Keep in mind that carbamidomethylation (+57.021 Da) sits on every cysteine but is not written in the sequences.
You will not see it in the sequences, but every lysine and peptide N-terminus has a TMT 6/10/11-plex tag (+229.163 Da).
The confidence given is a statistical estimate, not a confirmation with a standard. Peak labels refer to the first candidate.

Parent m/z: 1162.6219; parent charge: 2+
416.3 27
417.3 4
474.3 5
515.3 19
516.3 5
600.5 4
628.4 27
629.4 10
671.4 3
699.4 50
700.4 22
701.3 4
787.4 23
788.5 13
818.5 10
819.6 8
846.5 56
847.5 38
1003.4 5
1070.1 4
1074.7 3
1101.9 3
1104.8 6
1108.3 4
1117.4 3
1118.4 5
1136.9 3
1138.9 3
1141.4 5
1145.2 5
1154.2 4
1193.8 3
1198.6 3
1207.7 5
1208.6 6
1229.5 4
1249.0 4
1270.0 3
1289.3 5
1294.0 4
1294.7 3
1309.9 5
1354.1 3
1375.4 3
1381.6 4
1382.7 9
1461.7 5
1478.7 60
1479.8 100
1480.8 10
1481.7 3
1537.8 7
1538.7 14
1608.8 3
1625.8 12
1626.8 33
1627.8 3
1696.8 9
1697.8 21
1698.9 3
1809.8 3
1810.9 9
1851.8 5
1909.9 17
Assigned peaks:
y4: 474.3
y7 +LAE: 787.4
y11: 1207.7
y12 +S: 1294.7
y13 +S: 1381.6
y14 +P: 1478.7
y15 +F: 1625.8
y16 +A: 1696.8
y17 +L: 1809.8
b2 +AD: 416.3
b3 +V: 515.3
b4 +L: 628.4
b5 +A: 699.4
b6 +F: 846.5
b13: 1537.8
y14-NH3: 1461.7
y15-NH3: 1608.8
a4: 600.5
a5: 671.4
a6: 818.5
b2 isotope: 417.3
b3 isotope: 516.3
b4 isotope: 629.4
b5 isotope: 700.4
y7 isotope: 788.5
b6 isotope: 847.5
Candidate sequences:
1. ADVLAFPSSGFTDLAEIVSR	confident
Elemental formula: C102[13C]4H167N24[15N]O33
Theoretical neutral mass: 2323.2263 Da
Precursor error: +1.3 ppm
Intensity explained: 56%
Organism: Homo sapiens

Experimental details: Derived from Homo sapiens. Conditions of this sample: fraction: 17. Protein cleavage by trypsin. The measurements used Orbitrap Fusion Lumos as the mass spectrometer and CID for fragmentation. Fragment m/z values are accurate only to about 0.5.